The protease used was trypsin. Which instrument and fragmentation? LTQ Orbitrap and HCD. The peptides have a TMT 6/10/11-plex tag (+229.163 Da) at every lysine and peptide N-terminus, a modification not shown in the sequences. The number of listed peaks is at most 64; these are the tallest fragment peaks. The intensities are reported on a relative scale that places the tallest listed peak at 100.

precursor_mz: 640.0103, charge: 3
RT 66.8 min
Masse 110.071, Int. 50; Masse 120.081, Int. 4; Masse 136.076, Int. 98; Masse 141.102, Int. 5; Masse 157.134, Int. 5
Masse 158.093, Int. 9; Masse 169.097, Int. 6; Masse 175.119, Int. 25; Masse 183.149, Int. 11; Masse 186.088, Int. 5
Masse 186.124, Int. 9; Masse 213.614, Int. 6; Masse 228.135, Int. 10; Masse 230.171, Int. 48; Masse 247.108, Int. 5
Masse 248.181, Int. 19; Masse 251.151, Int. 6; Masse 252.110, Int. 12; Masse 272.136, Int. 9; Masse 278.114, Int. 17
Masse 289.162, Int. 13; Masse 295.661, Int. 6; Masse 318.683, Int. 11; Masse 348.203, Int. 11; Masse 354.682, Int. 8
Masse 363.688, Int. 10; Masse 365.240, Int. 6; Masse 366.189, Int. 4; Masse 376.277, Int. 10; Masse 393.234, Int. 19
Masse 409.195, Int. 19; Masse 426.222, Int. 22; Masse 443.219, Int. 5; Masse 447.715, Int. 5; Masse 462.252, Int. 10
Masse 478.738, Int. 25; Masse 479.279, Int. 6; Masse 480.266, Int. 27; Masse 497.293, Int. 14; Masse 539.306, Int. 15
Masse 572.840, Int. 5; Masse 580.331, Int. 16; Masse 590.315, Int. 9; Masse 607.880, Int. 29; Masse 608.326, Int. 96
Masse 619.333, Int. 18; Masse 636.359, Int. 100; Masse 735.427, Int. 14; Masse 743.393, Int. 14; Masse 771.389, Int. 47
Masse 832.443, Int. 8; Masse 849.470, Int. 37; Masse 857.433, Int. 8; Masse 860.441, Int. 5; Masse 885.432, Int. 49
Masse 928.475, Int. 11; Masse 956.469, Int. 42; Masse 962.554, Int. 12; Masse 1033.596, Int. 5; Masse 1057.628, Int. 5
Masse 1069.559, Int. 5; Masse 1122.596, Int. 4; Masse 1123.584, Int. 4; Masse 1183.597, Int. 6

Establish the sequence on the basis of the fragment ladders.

The neutral mass of the precursor (m/z 640.0103, 3+) is 1917.009 Da.

y series from the C-terminal end, starting value H2O + H+ (19.018):
y1 175.119: +156.101 = R
y2 289.162: +114.043 = N
y3 426.222: +137.060 = H
y4 539.306: +113.084 = L/I
y5 636.359: +97.053 = P
y6 735.427: +99.068 = V
y7 849.470: +114.043 = N
y8 962.554: +113.084 = L/I
y9 1033.596: +71.042 = A
Spacing between the final y ion and MH+: 884.42 = a gap, not read here

b series, read from the N-terminus, beginning at a proton (1.007):
b1 393.234: +392.227 = Y with the terminal +229.16
b2 480.266: +87.032 = S
b3 608.326: +128.060 = Q
b4 771.389: +163.063 = Y
b5 885.432: +114.043 = N
b6 956.469: +71.037 = A
b7 1069.559: +113.090 = L/I
b8 1183.597: +114.038 = N

We match the spectrum to YSQYNALNVPLHNR, calculated mass 1917.006 Da. Note that the steps do not separate L from I.

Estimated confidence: 99%
Fragment matches: y5 = 636.36, Imm-Y = 136.08, b3 = 608.33, Imm-H = 110.07, b5 = 885.43, whole tag = 230.17, b4 = 771.39, b6 = 956.47, y7 = 849.47, b2 = 480.27, y1 = 175.12, y3 = 426.22, y3-NH3 = 409.20, b1 = 393.23, y5-NH3 = 619.33, internal YN = 278.11, a3 = 580.33, y4 = 539.31, a4 = 743.39, y6 = 735.43, y2 = 289.16, y8 = 962.55, internal HN = 252.11, a6 = 928.48, y5²⁺ = 318.68, internal PLH = 348.20, internal LN = 228.14, b2-H2O = 462.25, y2-NH3 = 272.14, y1-NH3 = 158.09, b3-H2O = 590.32, a5 = 857.43, y7-NH3 = 832.44, internal LH = 251.15, b8 = 1183.60, y3²⁺ = 213.61, a1 = 365.24, b7 = 1069.56, internal NA = 186.09, y9 = 1033.60